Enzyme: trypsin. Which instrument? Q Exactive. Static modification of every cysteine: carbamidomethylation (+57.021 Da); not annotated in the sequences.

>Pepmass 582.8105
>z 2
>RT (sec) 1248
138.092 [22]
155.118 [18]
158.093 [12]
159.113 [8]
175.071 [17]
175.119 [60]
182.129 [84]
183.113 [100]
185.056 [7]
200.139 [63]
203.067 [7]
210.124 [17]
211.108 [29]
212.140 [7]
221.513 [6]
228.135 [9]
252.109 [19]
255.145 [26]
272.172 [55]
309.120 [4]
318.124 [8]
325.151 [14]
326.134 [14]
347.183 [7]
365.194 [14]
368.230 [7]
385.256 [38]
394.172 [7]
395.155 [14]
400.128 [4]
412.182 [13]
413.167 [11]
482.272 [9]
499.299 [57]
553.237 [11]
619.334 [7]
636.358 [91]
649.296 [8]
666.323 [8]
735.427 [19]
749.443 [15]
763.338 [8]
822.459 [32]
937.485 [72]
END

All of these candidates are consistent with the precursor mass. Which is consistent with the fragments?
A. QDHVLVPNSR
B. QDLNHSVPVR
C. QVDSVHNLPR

Chosen: C (QVDSVHNLPR). Matching the b and y ions to the spectrum gives 1 for A, 1 for B and 10 for C.

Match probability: 99%
Matched peaks:
y1-NH3	158.093
internal DS-CO	175.071
y1	175.119
internal DS-H2O	185.056
a2	200.139
internal DS	203.067
b2-H2O	210.124
b2-NH3	211.108
b2	228.135
internal HN	252.109
y2-NH3	255.145
y2	272.172
b3-H2O	325.151
b3-NH3	326.134
internal HNL	365.194
y3-NH3	368.230
y3	385.256
b4-H2O	412.182
b4-NH3	413.167
y4-NH3	482.272
y4	499.299
y5-NH3	619.334
y5	636.358
b6-NH3	649.296
b6	666.323
y6	735.427
b7-NH3	763.338
y7	822.459
y8	937.485